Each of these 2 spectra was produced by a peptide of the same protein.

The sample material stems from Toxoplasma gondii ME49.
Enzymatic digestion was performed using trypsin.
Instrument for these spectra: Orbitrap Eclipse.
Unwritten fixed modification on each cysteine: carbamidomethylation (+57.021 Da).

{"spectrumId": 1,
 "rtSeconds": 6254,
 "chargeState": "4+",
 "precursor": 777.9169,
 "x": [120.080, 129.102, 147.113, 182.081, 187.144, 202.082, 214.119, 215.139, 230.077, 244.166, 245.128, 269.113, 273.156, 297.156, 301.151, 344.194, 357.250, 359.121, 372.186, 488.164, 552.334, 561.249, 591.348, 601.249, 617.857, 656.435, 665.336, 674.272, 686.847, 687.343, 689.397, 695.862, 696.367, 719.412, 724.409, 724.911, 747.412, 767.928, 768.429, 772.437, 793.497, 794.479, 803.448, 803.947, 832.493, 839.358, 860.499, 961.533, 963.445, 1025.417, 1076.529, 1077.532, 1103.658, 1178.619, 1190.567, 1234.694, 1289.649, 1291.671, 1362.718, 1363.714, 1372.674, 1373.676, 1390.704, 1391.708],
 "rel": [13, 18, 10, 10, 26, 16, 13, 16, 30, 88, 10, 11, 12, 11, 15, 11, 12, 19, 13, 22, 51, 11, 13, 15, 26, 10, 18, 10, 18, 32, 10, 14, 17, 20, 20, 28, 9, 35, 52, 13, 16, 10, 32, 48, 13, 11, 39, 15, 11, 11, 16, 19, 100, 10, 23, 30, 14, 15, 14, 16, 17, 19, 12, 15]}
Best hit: NDEELSKFLGGVTIASGGVMPNVHSVLLPK 0.99
Peak labels:
1103.658	y10
244.166	y2
768.429	y15^2 iso1
552.334	y10^2
803.947	y16^2 iso1
767.928	y15^2
803.448	y16^2
687.343	b13-NH3^2
230.077	b2
1234.694	y11
724.911	y14^2 iso1
617.857	y11^2
187.144	int. TI-CO
1190.567	b11
488.164	b4
724.409	y14^2
1077.532	b9 iso1
359.121	b3
1373.676	b13-NH3
129.102	y1-H2O
686.847	b13-H2O^2
1372.674	b13-H2O
1076.529	b9
202.082	a2
215.139	int. TI
793.497	y7
1391.708	b13 iso1
301.151	int. SGGV
601.249	b5
1289.649	b12
120.080	imm F
214.119	int. NV
1390.704	b13
357.250	y3
963.445	b8
656.435	y6
147.113	y1

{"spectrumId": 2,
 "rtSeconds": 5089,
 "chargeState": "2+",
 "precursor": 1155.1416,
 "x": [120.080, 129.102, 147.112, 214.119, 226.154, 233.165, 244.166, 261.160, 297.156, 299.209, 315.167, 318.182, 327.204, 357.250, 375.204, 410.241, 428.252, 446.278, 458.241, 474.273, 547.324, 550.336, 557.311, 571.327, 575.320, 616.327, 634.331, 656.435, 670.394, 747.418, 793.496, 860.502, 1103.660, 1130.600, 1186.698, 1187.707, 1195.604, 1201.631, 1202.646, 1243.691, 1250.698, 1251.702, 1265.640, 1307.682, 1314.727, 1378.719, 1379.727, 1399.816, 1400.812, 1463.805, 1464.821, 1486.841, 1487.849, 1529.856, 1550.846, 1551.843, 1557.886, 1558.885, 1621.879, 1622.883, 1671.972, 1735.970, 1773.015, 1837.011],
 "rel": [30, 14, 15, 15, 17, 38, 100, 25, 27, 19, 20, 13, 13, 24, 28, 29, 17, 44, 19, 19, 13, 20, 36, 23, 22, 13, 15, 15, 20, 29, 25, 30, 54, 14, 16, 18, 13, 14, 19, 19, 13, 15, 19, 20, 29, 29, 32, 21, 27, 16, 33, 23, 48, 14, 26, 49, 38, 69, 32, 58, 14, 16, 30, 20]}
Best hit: FLGGVTIASGGVM(ox)PNVHSVLLPK 0.99
Peak labels:
244.166	y2
1558.885	y16-CH4SO iso1
1622.883	y16 iso1
1103.660	y10
446.278	a5
233.165	a2
1557.886	y16-CH4SO
557.311	b6-H2O
1621.879	y16
120.080	imm F
375.204	b4
1400.812	y14-CH4SO iso1
1550.846	y15
261.160	b2
793.496	y7
357.250	y3
1486.841	y15-CH4SO
575.320	b6
1399.816	y14-CH4SO
670.394	b7-H2O
315.167	int. GGVT
474.273	b5
1187.707	y11-CH4SO iso1
226.154	y2-H2O
1463.805	y14
1186.698	y11-CH4SO
1251.702	y11 iso1
214.119	int. GGV
634.331	int. PNVHSV
147.112	y1
656.435	y6
129.102	y1-H2O
327.204	int. LGGV
1250.698	y11
318.182	b3
547.324	a6

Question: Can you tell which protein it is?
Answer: Histone H2A (TGME49_261250, A0A125YX75).

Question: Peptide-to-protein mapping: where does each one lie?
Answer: NDEELSKFLGGVTIASGGVMPNVHSVLLPK (143-172), FLGGVTIASGGVMPNVHSVLLPK (150-172).

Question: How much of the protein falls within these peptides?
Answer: Residues covered: 30; residues in the protein: 180; coverage: 17%.